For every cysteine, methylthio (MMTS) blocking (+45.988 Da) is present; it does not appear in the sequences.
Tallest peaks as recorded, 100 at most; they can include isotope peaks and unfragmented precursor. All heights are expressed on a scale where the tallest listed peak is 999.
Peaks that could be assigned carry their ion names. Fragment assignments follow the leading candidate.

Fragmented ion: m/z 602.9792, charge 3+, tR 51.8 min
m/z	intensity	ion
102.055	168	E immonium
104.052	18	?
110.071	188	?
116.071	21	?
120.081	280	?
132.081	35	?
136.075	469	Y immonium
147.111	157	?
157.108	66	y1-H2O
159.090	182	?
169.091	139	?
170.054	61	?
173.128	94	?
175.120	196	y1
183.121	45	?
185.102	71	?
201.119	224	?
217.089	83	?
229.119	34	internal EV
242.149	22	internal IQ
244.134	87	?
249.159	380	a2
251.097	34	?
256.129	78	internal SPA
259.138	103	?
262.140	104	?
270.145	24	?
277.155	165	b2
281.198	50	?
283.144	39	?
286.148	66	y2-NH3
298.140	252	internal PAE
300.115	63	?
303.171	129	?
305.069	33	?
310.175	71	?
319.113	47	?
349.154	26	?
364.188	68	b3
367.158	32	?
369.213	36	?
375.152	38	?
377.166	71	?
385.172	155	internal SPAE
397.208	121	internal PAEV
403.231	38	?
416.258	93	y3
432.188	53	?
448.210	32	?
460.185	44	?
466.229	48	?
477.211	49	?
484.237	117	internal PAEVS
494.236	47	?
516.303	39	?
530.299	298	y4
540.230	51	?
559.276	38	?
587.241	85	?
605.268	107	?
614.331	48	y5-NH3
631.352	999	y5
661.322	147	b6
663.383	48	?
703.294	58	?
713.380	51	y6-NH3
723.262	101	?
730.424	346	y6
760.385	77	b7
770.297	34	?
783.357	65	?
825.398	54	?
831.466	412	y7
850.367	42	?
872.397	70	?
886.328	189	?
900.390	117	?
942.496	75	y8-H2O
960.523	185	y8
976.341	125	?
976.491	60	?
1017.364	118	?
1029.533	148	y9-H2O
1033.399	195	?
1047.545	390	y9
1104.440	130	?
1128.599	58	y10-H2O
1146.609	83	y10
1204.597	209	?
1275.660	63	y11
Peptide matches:
#1 IYSPAEVSETVTNIQR	99%
Mods: none
Molecular formula: C78H127N21O28
Theoretical neutral mass: 1805.9159 Da
Precursor error: -0.1 ppm
Share of listed intensity explained: 55%
Cleavage: one end was not made by the enzyme

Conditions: In terms of species, the sample is from Acipenser baerii. Digestion of the proteins employed trypsin. Instrument = Orbitrap Exploris 480.